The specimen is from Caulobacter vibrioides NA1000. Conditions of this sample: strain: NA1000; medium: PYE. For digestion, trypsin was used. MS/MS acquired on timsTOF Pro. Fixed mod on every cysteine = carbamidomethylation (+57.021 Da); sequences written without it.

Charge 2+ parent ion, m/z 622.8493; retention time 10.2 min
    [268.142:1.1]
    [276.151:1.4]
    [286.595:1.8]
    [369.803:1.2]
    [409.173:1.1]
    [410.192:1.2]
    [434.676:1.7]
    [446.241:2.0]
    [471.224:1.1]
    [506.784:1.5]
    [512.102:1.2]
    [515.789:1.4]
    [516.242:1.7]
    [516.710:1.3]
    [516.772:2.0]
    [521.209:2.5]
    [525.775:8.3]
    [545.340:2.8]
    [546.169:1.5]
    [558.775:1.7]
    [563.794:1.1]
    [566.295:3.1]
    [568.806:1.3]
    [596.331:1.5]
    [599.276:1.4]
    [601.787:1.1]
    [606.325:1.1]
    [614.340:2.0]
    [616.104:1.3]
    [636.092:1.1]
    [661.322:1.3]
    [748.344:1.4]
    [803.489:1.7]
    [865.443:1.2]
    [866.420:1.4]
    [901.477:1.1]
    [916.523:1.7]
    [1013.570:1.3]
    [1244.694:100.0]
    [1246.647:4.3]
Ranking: {"SQLNEKELKR": "weak"}
Fragment annotation:
precursor: 1244.69
y4: 545.34
precursor-NH3^2: 614.34
y7: 916.52
y8-NH3^2: 506.78